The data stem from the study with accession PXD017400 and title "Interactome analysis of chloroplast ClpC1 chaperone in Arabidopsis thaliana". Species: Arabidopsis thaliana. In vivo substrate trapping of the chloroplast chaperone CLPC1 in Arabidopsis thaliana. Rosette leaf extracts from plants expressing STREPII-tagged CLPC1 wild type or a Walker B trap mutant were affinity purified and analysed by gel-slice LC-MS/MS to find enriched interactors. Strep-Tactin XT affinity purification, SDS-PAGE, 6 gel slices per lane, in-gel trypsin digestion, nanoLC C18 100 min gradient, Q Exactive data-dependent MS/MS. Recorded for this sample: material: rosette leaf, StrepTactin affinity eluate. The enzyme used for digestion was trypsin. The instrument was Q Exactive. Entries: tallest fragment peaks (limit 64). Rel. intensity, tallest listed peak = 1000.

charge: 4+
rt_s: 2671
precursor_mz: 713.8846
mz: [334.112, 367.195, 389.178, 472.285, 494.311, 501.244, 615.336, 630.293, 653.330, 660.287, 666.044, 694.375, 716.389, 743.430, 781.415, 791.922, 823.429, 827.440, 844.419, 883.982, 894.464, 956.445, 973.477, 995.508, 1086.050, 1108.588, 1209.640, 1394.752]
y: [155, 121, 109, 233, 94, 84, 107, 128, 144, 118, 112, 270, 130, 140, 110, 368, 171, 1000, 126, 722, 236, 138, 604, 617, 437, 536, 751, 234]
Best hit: TNKPQFQEIIASTK[Carbamidomethyl]TLTAEAESFLK, 85% or something unlisted, 15%
Mods: carbamidomethylation on K14
Calculated mass: 2851.4967 Da
Bonds covered: 11 of 24
Protein match: ATP synthase subunit alpha, chloroplastic (atpA, P56757)
Organism: Arabidopsis thaliana
Neutral mass: 2851.509 Da
Order taken from the database: T1-E8, S12-T13, A20-K25
Annotated peaks: 501.24 is internal-PQFQ | 630.29 is internal-PQFQE | 694.38 is y6 | 791.92 is y14(2+) | 823.43 is y7 | 827.44 is y15(2+) | 883.98 is y16(2+) | 894.46 is y8 | 956.45 is b8-NH3 | 973.48 is b8 | 995.51 is y9 | 1108.59 is y10 | 1209.64 is y11 | 1394.75 is y12